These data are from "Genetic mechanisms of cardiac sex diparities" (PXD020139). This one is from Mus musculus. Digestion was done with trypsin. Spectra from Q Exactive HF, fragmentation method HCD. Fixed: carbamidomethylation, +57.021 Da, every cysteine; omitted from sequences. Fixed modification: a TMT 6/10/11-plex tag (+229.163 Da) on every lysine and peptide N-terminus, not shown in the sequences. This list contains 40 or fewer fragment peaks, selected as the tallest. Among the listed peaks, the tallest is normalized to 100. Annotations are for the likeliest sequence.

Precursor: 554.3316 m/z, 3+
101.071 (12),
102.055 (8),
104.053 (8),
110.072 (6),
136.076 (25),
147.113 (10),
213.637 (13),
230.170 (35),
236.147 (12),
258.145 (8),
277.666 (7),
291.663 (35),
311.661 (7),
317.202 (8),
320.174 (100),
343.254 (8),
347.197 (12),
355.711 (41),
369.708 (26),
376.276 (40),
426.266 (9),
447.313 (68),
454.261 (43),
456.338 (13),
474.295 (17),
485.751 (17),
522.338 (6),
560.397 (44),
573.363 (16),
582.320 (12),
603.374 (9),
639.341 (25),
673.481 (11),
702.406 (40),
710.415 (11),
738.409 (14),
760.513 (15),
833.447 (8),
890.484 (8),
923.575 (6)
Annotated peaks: 101.071 = imm Q | 110.072 = imm H | 136.076 = imm Y | 230.170 = intact tag | 291.663 = b3++ | 311.661 = b4-NH3++ | 317.202 = b1 | 320.174 = b4++ | 369.708 = b5++ | 376.276 = y1 | 426.266 = a2 | 447.313 = y2 | 454.261 = b2 | 485.751 = b7-H2O++ | 560.397 = y3 | 582.320 = b3 | 639.341 = b4 | 673.481 = y4 | 710.415 = a5 | 738.409 = b5 | 760.513 = y5 | 923.575 = y6
Match: SHQGVYSLLAK
Estimated probability: 99%
PTMs: only the fixed ones; Monoisotopic mass: 1659.9714 Da; Intensity explained: 70%; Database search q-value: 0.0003; Order not shown by the fragments: none